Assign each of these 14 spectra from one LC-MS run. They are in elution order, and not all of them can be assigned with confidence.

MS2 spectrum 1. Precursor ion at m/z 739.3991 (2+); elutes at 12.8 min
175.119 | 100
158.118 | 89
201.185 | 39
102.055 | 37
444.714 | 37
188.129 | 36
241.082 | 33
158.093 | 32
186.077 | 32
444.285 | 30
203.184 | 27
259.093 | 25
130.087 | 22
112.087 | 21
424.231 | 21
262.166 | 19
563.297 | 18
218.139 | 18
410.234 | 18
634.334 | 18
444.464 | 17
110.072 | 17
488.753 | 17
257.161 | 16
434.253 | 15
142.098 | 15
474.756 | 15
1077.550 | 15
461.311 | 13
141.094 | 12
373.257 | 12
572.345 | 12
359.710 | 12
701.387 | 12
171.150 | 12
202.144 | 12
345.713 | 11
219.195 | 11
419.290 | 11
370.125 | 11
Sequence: [iTRAQ8plex]-RQEEEEVVR
Assignment confidence: firm, 99%
Monoisotopic mass: 1476.7839 Da; Mass error: -0.2 ppm; Bond coverage: 5 of 8
Ions assigned:
175.119 | 100 <y1>
158.118 | 89 <n/a>
201.185 | 39 <n/a>
102.055 | 37 <imm E>
444.714 | 37 <n/a>
188.129 | 36 <n/a>
241.082 | 33 <n/a>
158.093 | 32 <y1-NH3>
186.077 | 32 <n/a>
444.285 | 30 <n/a>
203.184 | 27 <n/a>
259.093 | 25 <n/a>
130.087 | 22 <n/a>
112.087 | 21 <imm R-NH3>
424.231 | 21 <b4++>
262.166 | 19 <n/a>
563.297 | 18 <n/a>
218.139 | 18 <n/a>
410.234 | 18 <n/a>
634.334 | 18 <n/a>
444.464 | 17 <n/a>
110.072 | 17 <n/a>
488.753 | 17 <b5++>
257.161 | 16 <y2-NH3>
434.253 | 15 <n/a>
142.098 | 15 <n/a>
474.756 | 15 <n/a>
1077.550 | 15 <n/a>
461.311 | 13 <b1>
141.094 | 12 <n/a>
373.257 | 12 <y3>
572.345 | 12 <b2-NH3>
359.710 | 12 <n/a>
701.387 | 12 <b3-NH3>
171.150 | 12 <n/a>
202.144 | 12 <n/a>
345.713 | 11 <n/a>
219.195 | 11 <n/a>
419.290 | 11 <n/a>
370.125 | 11 <n/a>

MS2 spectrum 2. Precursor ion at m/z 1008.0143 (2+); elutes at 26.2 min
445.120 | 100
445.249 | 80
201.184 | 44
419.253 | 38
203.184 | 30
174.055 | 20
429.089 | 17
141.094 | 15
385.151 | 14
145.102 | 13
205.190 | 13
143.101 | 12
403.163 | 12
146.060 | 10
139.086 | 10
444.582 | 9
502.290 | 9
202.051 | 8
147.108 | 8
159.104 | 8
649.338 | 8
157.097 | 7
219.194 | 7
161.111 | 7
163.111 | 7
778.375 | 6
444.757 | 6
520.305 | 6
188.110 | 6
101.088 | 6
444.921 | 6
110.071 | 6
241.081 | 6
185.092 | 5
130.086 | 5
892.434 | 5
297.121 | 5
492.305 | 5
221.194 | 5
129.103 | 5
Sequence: [iTRAQ8plex]-GGGEEIETLFQFPSLS
Assignment confidence: tentative, 60%
Lower-ranked matches: [iTRAQ8plex]-NTQSSSEEARSLM[Oxidation]VR - speculative, 15%
Ions assigned, assuming the first:
445.120 | 100 <n/a>
445.249 | 80 <n/a>
201.184 | 44 <n/a>
419.253 | 38 <b2>
203.184 | 30 <n/a>
174.055 | 20 <n/a>
429.089 | 17 <n/a>
141.094 | 15 <n/a>
385.151 | 14 <n/a>
145.102 | 13 <n/a>
205.190 | 13 <n/a>
143.101 | 12 <n/a>
403.163 | 12 <n/a>
146.060 | 10 <n/a>
139.086 | 10 <n/a>
444.582 | 9 <n/a>
502.290 | 9 <n/a>
202.051 | 8 <n/a>
147.108 | 8 <n/a>
159.104 | 8 <n/a>
649.338 | 8 <n/a>
157.097 | 7 <n/a>
219.194 | 7 <n/a>
161.111 | 7 <n/a>
163.111 | 7 <n/a>
778.375 | 6 <n/a>
444.757 | 6 <n/a>
520.305 | 6 <n/a>
188.110 | 6 <n/a>
101.088 | 6 <n/a>
444.921 | 6 <n/a>
110.071 | 6 <n/a>
241.081 | 6 <n/a>
185.092 | 5 <n/a>
130.086 | 5 <n/a>
892.434 | 5 <n/a>
297.121 | 5 <n/a>
492.305 | 5 <n/a>
221.194 | 5 <n/a>
129.103 | 5 <n/a>

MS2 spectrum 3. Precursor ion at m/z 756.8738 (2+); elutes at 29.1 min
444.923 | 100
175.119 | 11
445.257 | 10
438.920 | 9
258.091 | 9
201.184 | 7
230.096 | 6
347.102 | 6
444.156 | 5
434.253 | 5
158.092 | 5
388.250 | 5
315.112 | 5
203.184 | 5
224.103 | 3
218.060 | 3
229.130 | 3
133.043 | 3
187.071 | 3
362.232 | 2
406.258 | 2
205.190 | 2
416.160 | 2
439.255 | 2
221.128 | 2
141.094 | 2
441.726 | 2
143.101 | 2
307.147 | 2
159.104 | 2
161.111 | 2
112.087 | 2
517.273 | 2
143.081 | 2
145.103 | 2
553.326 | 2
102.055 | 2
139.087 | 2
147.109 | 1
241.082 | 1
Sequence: [iTRAQ8plex]-TFPC[Carbamidomethyl]GEEAAAR
Assignment confidence: good, 90%
Monoisotopic mass: 1511.7345 Da; Mass error: -1.0 ppm; Bond coverage: 4 of 10
Ions assigned:
444.923 | 100 <n/a>
175.119 | 11 <y1>
445.257 | 10 <n/a>
438.920 | 9 <n/a>
258.091 | 9 <n/a>
201.184 | 7 <n/a>
230.096 | 6 <n/a>
347.102 | 6 <n/a>
444.156 | 5 <n/a>
434.253 | 5 <n/a>
158.092 | 5 <y1-NH3>
388.250 | 5 <n/a>
315.112 | 5 <n/a>
203.184 | 5 <n/a>
224.103 | 3 <n/a>
218.060 | 3 <n/a>
229.130 | 3 <y2-NH3>
133.043 | 3 <imm C(cam)>
187.071 | 3 <n/a>
362.232 | 2 <n/a>
406.258 | 2 <b1>
205.190 | 2 <n/a>
416.160 | 2 <n/a>
439.255 | 2 <n/a>
221.128 | 2 <n/a>
141.094 | 2 <n/a>
441.726 | 2 <n/a>
143.101 | 2 <n/a>
307.147 | 2 <n/a>
159.104 | 2 <n/a>
161.111 | 2 <n/a>
112.087 | 2 <imm R-NH3>
517.273 | 2 <y5>
143.081 | 2 <n/a>
145.103 | 2 <n/a>
553.326 | 2 <b2>
102.055 | 2 <imm E>
139.087 | 2 <n/a>
147.109 | 1 <n/a>
241.082 | 1 <n/a>

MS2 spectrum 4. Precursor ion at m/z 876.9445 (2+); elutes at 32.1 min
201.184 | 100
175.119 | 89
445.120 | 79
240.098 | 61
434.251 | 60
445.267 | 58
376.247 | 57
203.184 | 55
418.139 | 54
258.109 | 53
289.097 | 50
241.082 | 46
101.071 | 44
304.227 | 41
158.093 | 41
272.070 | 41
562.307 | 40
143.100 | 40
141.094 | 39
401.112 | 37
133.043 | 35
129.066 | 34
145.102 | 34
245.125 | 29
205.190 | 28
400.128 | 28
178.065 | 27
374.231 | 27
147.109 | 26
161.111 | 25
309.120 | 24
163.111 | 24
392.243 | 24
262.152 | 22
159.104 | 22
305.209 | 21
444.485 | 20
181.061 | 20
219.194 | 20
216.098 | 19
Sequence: [iTRAQ8plex]-ASQQEC[Carbamidomethyl]QEILSR
Assignment confidence: good, 90%
Lower-ranked matches: [iTRAQ8plex]-ELREGAEC[Carbamidomethyl]ELSR - speculative, 5%
Monoisotopic mass: 1751.8779 Da; Mass error: -2.0 ppm; Bond coverage: 3 of 11
Ions assigned, assuming the first:
201.184 | 100 <n/a>
175.119 | 89 <y1>
445.120 | 79 <n/a>
240.098 | 61 <n/a>
434.251 | 60 <n/a>
445.267 | 58 <b2-H2O>
376.247 | 57 <b1>
203.184 | 55 <n/a>
418.139 | 54 <n/a>
258.109 | 53 <n/a>
289.097 | 50 <n/a>
241.082 | 46 <n/a>
101.071 | 44 <imm Q>
304.227 | 41 <n/a>
158.093 | 41 <y1-NH3>
272.070 | 41 <n/a>
562.307 | 40 <n/a>
143.100 | 40 <n/a>
141.094 | 39 <n/a>
401.112 | 37 <n/a>
133.043 | 35 <imm C(cam)>
129.066 | 34 <n/a>
145.102 | 34 <n/a>
245.125 | 29 <y2-NH3>
205.190 | 28 <n/a>
400.128 | 28 <n/a>
178.065 | 27 <n/a>
374.231 | 27 <n/a>
147.109 | 26 <n/a>
161.111 | 25 <n/a>
309.120 | 24 <n/a>
163.111 | 24 <n/a>
392.243 | 24 <n/a>
262.152 | 22 <y2>
159.104 | 22 <n/a>
305.209 | 21 <intact tag>
444.485 | 20 <n/a>
181.061 | 20 <n/a>
219.194 | 20 <n/a>
216.098 | 19 <n/a>

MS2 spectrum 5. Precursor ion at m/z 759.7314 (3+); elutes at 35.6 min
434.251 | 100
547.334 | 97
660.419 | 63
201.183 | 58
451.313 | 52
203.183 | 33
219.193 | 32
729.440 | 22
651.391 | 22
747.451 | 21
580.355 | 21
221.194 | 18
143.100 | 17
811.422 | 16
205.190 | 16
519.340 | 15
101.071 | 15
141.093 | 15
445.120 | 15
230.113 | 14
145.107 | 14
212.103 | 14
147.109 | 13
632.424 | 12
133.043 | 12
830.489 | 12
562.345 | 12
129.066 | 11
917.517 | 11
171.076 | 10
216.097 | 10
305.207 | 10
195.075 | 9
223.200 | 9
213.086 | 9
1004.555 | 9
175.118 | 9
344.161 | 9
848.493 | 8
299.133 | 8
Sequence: [iTRAQ8plex]-ELLSTSSSQTQC[Carbamidomethyl]AEK[iTRAQ8plex]
Assignment confidence: firm, 99%
Monoisotopic mass: 2276.1779 Da; Mass error: -2.4 ppm; Bond coverage: 9 of 14
Ions assigned:
434.251 | 100 <b1>
547.334 | 97 <b2>
660.419 | 63 <b3>
201.183 | 58 <n/a>
451.313 | 52 <y1>
203.183 | 33 <n/a>
219.193 | 32 <n/a>
729.440 | 22 <b4-H2O>
651.391 | 22 <y3>
747.451 | 21 <b4>
580.355 | 21 <y2>
221.194 | 18 <n/a>
143.100 | 17 <n/a>
811.422 | 16 <y4>
205.190 | 16 <n/a>
519.340 | 15 <a2>
101.071 | 15 <imm Q>
141.093 | 15 <n/a>
445.120 | 15 <n/a>
230.113 | 14 <internal QT>
145.107 | 14 <n/a>
212.103 | 14 <internal QT-H2O>
147.109 | 13 <n/a>
632.424 | 12 <a3>
133.043 | 12 <imm C(cam)>
830.489 | 12 <b5-H2O>
562.345 | 12 <y2-H2O>
129.066 | 11 <n/a>
917.517 | 11 <b6-H2O>
171.076 | 10 <n/a>
216.097 | 10 <internal SQ>
305.207 | 10 <intact tag>
195.075 | 9 <n/a>
223.200 | 9 <n/a>
213.086 | 9 <n/a>
1004.555 | 9 <b7-H2O>
175.118 | 9 <n/a>
344.161 | 9 <n/a>
848.493 | 8 <b5>
299.133 | 8 <n/a>

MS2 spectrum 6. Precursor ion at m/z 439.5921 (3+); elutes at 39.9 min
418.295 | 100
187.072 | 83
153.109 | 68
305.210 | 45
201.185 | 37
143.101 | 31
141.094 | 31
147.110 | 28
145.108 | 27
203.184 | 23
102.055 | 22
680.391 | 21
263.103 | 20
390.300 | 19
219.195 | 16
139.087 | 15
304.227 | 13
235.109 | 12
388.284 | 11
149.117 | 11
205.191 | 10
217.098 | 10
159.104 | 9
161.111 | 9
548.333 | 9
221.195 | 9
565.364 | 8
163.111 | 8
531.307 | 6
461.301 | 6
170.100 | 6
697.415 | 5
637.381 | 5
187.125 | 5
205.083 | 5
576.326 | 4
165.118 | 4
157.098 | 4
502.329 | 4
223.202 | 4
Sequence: unassigned

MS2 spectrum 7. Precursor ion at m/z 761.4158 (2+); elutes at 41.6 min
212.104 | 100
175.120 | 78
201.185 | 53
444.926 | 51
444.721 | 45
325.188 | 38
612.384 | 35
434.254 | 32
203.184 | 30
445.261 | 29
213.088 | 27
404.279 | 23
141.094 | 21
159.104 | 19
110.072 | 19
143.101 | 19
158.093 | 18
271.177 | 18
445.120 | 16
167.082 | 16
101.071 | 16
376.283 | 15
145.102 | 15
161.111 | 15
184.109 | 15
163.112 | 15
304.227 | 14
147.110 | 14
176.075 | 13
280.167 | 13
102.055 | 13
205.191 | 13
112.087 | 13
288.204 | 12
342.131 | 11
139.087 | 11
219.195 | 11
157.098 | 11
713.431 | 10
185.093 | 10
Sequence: [iTRAQ8plex]-VM[Oxidation]EETPNILR
Assignment confidence: firm, 99%
Monoisotopic mass: 1520.8175 Da; Mass error: -0.3 ppm; Bond coverage: 5 of 9
Ions assigned:
212.104 | 100 <n/a>
175.120 | 78 <y1>
201.185 | 53 <n/a>
444.926 | 51 <n/a>
444.721 | 45 <n/a>
325.188 | 38 <internal PNI>
612.384 | 35 <y5>
434.254 | 32 <n/a>
203.184 | 30 <n/a>
445.261 | 29 <n/a>
213.088 | 27 <n/a>
404.279 | 23 <b1>
141.094 | 21 <n/a>
159.104 | 19 <n/a>
110.072 | 19 <n/a>
143.101 | 19 <n/a>
158.093 | 18 <y1-NH3>
271.177 | 18 <y2-NH3>
445.120 | 16 <n/a>
167.082 | 16 <n/a>
101.071 | 16 <n/a>
376.283 | 15 <a1>
145.102 | 15 <n/a>
161.111 | 15 <n/a>
184.109 | 15 <n/a>
163.112 | 15 <n/a>
304.227 | 14 <n/a>
147.110 | 14 <n/a>
176.075 | 13 <n/a>
280.167 | 13 <n/a>
102.055 | 13 <imm E>
205.191 | 13 <n/a>
112.087 | 13 <imm R-NH3>
288.204 | 12 <y2>
342.131 | 11 <n/a>
139.087 | 11 <n/a>
219.195 | 11 <n/a>
157.098 | 11 <n/a>
713.431 | 10 <y6>
185.093 | 10 <n/a>

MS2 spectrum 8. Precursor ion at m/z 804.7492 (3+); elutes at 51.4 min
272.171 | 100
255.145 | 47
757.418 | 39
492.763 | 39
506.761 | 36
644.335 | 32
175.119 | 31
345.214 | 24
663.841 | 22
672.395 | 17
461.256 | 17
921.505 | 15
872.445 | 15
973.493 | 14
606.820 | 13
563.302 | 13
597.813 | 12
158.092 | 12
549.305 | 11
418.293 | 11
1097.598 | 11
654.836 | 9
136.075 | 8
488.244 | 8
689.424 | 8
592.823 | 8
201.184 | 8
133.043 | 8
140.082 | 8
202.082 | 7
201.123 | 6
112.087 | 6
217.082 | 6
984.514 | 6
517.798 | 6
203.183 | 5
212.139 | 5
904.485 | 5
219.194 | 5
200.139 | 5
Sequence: [iTRAQ8plex]-IRDYC[Carbamidomethyl]LSNLTDIGVSEPR
Assignment confidence: firm, 99%
Monoisotopic mass: 2411.2422 Da; Mass error: -6.8 ppm; Bond coverage: 13 of 17
Ions assigned:
272.171 | 100 <y2>
255.145 | 47 <y2-NH3>
757.418 | 39 <y7>
492.763 | 39 <n/a>
506.761 | 36 <b5++>
644.335 | 32 <y6>
175.119 | 31 <y1>
345.214 | 24 <b3++>
663.841 | 22 <b8++>
672.395 | 17 <b3-NH3>
461.256 | 17 <n/a>
921.505 | 15 <n/a>
872.445 | 15 <y8>
973.493 | 14 <y9>
606.820 | 13 <b7++>
563.302 | 13 <b6++>
597.813 | 12 <b7-H2O++>
158.092 | 12 <y1-NH3>
549.305 | 11 <n/a>
418.293 | 11 <b1>
1097.598 | 11 <n/a>
654.836 | 9 <b8-H2O++>
136.075 | 8 <imm Y>
488.244 | 8 <y4>
689.424 | 8 <b3>
592.823 | 8 <n/a>
201.184 | 8 <n/a>
133.043 | 8 <imm C(cam)>
140.082 | 8 <n/a>
202.082 | 7 <internal SN>
201.123 | 6 <internal LS>
112.087 | 6 <imm R-NH3>
217.082 | 6 <internal TD>
984.514 | 6 <n/a>
517.798 | 6 <n/a>
203.183 | 5 <n/a>
212.139 | 5 <n/a>
904.485 | 5 <n/a>
219.194 | 5 <n/a>
200.139 | 5 <n/a>

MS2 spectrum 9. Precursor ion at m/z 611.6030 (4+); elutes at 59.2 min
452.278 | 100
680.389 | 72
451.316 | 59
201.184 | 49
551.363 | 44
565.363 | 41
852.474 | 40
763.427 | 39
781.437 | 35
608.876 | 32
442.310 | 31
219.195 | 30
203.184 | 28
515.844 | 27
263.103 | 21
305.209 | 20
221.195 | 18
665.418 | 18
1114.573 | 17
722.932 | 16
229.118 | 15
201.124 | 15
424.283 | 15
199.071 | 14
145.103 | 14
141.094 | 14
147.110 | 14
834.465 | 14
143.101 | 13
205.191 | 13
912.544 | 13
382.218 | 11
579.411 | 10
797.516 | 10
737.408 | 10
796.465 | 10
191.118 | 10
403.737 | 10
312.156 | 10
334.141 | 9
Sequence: [iTRAQ8plex]-FLDTAFDLDAFK[iTRAQ8plex]K[iTRAQ8plex]
Assignment confidence: firm, 99%
Monoisotopic mass: 2442.3927 Da; Mass error: -4.0 ppm; Bond coverage: 12 of 12
Ions assigned:
452.278 | 100 <b1>
680.389 | 72 <b3>
451.316 | 59 <y1>
201.184 | 49 <n/a>
551.363 | 44 <y4++>
565.363 | 41 <b2>
852.474 | 40 <b5>
763.427 | 39 <b4-H2O>
781.437 | 35 <b4>
608.876 | 32 <y5++>
442.310 | 31 <y2++>
219.195 | 30 <n/a>
203.184 | 28 <n/a>
515.844 | 27 <y3++>
263.103 | 21 <internal FD>
305.209 | 20 <intact tag>
221.195 | 18 <n/a>
665.418 | 18 <y6++>
1114.573 | 17 <b7>
722.932 | 16 <y7++>
229.118 | 15 <internal LD>
201.124 | 15 <internal LD-CO>
424.283 | 15 <a1>
199.071 | 14 <n/a>
145.103 | 14 <n/a>
141.094 | 14 <n/a>
147.110 | 14 <n/a>
834.465 | 14 <b5-H2O>
143.101 | 13 <n/a>
205.191 | 13 <n/a>
912.544 | 13 <n/a>
382.218 | 11 <n/a>
579.411 | 10 <n/a>
797.516 | 10 <n/a>
737.408 | 10 <n/a>
796.465 | 10 <y8++>
191.118 | 10 <n/a>
403.737 | 10 <n/a>
312.156 | 10 <n/a>
334.141 | 9 <internal AFD>

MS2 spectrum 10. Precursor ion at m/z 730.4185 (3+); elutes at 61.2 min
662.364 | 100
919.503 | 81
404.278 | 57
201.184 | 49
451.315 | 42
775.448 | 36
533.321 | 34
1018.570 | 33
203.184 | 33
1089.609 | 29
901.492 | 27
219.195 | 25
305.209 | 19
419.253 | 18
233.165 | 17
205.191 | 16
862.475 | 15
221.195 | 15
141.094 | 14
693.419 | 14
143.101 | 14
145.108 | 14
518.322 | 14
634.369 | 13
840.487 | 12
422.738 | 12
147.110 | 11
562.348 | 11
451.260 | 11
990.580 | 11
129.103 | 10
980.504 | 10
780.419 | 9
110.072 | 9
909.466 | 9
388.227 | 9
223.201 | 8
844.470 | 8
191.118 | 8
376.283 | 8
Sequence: [iTRAQ8plex]-VEEISGVAFIFNQK[iTRAQ8plex]
Assignment confidence: firm, 99%
Monoisotopic mass: 2188.2353 Da; Mass error: -0.8 ppm; Bond coverage: 11 of 13
Ions assigned:
662.364 | 100 <b3>
919.503 | 81 <b6>
404.278 | 57 <b1>
201.184 | 49 <n/a>
451.315 | 42 <y1>
775.448 | 36 <b4>
533.321 | 34 <b2>
1018.570 | 33 <b7>
203.184 | 33 <n/a>
1089.609 | 29 <b8>
901.492 | 27 <b6-H2O>
219.195 | 25 <n/a>
305.209 | 19 <intact tag>
419.253 | 18 <n/a>
233.165 | 17 <n/a>
205.191 | 16 <n/a>
862.475 | 15 <b5>
221.195 | 15 <n/a>
141.094 | 14 <n/a>
693.419 | 14 <y3>
143.101 | 14 <n/a>
145.108 | 14 <n/a>
518.322 | 14 <n/a>
634.369 | 13 <a3>
840.487 | 12 <y4>
422.738 | 12 <n/a>
147.110 | 11 <n/a>
562.348 | 11 <y2-NH3>
451.260 | 11 <n/a>
990.580 | 11 <a7>
129.103 | 10 <n/a>
980.504 | 10 <n/a>
780.419 | 9 <n/a>
110.072 | 9 <n/a>
909.466 | 9 <n/a>
388.227 | 9 <n/a>
223.201 | 8 <n/a>
844.470 | 8 <b5-H2O>
191.118 | 8 <n/a>
376.283 | 8 <a1>

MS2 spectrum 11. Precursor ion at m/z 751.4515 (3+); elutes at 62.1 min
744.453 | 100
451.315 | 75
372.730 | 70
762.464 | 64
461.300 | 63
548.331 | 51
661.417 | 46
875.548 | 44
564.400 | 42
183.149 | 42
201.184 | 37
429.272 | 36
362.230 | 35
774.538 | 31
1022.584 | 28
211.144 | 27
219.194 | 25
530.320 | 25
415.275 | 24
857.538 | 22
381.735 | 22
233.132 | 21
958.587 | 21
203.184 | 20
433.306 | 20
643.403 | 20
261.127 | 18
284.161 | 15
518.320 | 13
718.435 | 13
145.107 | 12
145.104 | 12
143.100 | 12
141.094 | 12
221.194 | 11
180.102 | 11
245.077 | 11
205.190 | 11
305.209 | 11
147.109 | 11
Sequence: [iTRAQ8plex]-GVSLTLM[Oxidation]LVDEPLLK[iTRAQ8plex]
Assignment confidence: firm, 99%
Monoisotopic mass: 2251.3323 Da; Mass error: +0.2 ppm; Bond coverage: 10 of 14
Ions assigned:
744.453 | 100 <b5-H2O>
451.315 | 75 <y1>
372.730 | 70 <n/a>
762.464 | 64 <b5>
461.300 | 63 <b2>
548.331 | 51 <b3>
661.417 | 46 <b4>
875.548 | 44 <b6>
564.400 | 42 <y2>
183.149 | 42 <internal PL-CO>
201.184 | 37 <n/a>
429.272 | 36 <n/a>
362.230 | 35 <b1>
774.538 | 31 <y4>
1022.584 | 28 <b7>
211.144 | 27 <internal PL>
219.194 | 25 <n/a>
530.320 | 25 <b3-H2O>
415.275 | 24 <n/a>
857.538 | 22 <b6-H2O>
381.735 | 22 <n/a>
233.132 | 21 <internal LM[Oxidation]-CO>
958.587 | 21 <b7-CH4SO>
203.184 | 20 <n/a>
433.306 | 20 <a2>
643.403 | 20 <b4-H2O>
261.127 | 18 <internal LM[Oxidation]>
284.161 | 15 <n/a>
518.320 | 13 <n/a>
718.435 | 13 <n/a>
145.107 | 12 <n/a>
145.104 | 12 <n/a>
143.100 | 12 <n/a>
141.094 | 12 <n/a>
221.194 | 11 <n/a>
180.102 | 11 <n/a>
245.077 | 11 <internal DE>
205.190 | 11 <n/a>
305.209 | 11 <intact tag>
147.109 | 11 <n/a>

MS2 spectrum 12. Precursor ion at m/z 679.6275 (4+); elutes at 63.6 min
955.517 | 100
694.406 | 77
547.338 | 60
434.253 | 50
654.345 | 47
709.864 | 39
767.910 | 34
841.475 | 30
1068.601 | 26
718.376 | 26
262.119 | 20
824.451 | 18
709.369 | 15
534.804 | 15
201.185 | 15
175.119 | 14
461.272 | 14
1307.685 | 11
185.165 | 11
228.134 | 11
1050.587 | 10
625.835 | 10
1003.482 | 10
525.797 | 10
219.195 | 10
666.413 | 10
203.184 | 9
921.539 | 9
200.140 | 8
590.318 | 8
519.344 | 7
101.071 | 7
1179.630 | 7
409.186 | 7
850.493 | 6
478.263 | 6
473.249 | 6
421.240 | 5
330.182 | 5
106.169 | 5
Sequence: [iTRAQ8plex]-EIFFNILVQGAEEANK[iTRAQ8plex]ER
Assignment confidence: firm, 99%
Monoisotopic mass: 2714.4853 Da; Mass error: -1.6 ppm; Bond coverage: 14 of 17
Ions assigned:
955.517 | 100 <b5>
694.406 | 77 <b3>
547.338 | 60 <b2>
434.253 | 50 <b1>
654.345 | 47 <y9++>
709.864 | 39 <y10-NH3++>
767.910 | 34 <y11++>
841.475 | 30 <b4>
1068.601 | 26 <b6>
718.376 | 26 <y10++>
262.119 | 20 <internal FN>
824.451 | 18 <y12++>
709.369 | 15 <y10-H2O++>
534.804 | 15 <n/a>
201.185 | 15 <n/a>
175.119 | 14 <y1>
461.272 | 14 <y5++>
1307.685 | 11 <y9>
185.165 | 11 <n/a>
228.134 | 11 <internal NI>
1050.587 | 10 <y6>
625.835 | 10 <y8++>
1003.482 | 10 <n/a>
525.797 | 10 <y6++>
219.195 | 10 <n/a>
666.413 | 10 <a3>
203.184 | 9 <n/a>
921.539 | 9 <y5>
200.140 | 8 <internal NI-CO>
590.318 | 8 <y7++>
519.344 | 7 <a2>
101.071 | 7 <imm Q>
1179.630 | 7 <y7>
409.186 | 7 <internal FFN>
850.493 | 6 <n/a>
478.263 | 6 <n/a>
473.249 | 6 <n/a>
421.240 | 5 <n/a>
330.182 | 5 <n/a>
106.169 | 5 <n/a>

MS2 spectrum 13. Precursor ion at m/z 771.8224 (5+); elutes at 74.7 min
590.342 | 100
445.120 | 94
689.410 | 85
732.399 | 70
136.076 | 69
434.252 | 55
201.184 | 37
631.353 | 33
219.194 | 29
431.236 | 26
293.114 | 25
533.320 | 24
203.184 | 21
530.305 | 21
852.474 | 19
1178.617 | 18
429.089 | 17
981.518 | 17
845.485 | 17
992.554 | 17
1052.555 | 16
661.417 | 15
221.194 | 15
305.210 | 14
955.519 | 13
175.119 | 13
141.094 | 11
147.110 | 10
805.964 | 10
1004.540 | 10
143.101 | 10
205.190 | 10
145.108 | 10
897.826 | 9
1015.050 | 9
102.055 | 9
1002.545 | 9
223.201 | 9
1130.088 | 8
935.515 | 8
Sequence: none found

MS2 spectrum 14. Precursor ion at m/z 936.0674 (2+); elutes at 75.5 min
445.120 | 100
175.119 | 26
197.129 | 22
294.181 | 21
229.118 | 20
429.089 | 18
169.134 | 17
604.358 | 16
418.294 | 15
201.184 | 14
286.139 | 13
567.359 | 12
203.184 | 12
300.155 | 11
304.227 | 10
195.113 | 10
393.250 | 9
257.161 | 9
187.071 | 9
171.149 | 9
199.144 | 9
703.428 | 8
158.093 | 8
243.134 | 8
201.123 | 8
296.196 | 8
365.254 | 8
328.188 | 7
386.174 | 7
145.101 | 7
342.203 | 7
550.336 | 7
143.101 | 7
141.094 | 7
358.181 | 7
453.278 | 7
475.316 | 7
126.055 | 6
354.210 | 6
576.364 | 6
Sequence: [iTRAQ8plex]-LGEVVELLFPPVVR
Assignment confidence: good, 90%
Monoisotopic mass: 1870.1235 Da; Mass error: -1.7 ppm; Bond coverage: 6 of 13
Ions assigned:
445.120 | 100 <n/a>
175.119 | 26 <y1>
197.129 | 22 <n/a>
294.181 | 21 <internal PPV>
229.118 | 20 <n/a>
429.089 | 18 <n/a>
169.134 | 17 <n/a>
604.358 | 16 <b3>
418.294 | 15 <b1>
201.184 | 14 <n/a>
286.139 | 13 <internal GEV>
567.359 | 12 <y5>
203.184 | 12 <n/a>
300.155 | 11 <n/a>
304.227 | 10 <n/a>
195.113 | 10 <n/a>
393.250 | 9 <internal PPVV>
257.161 | 9 <y2-NH3>
187.071 | 9 <n/a>
171.149 | 9 <n/a>
199.144 | 9 <n/a>
703.428 | 8 <b4>
158.093 | 8 <y1-NH3>
243.134 | 8 <n/a>
201.123 | 8 <n/a>
296.196 | 8 <internal PVV>
365.254 | 8 <n/a>
328.188 | 7 <internal EVV>
386.174 | 7 <n/a>
145.101 | 7 <n/a>
342.203 | 7 <internal VEL>
550.336 | 7 <y5-NH3>
143.101 | 7 <n/a>
141.094 | 7 <n/a>
358.181 | 7 <n/a>
453.278 | 7 <y4-NH3>
475.316 | 7 <b2>
126.055 | 6 <n/a>
354.210 | 6 <n/a>
576.364 | 6 <a3>

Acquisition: The sample was obtained from Rattus rattus. Recorded for this sample: material: INS-1E insulinoma cells; strain: INS-1E. Proteolysis: trypsin. Fragmentation by HCD; spectra measured on LTQ Orbitrap Velos.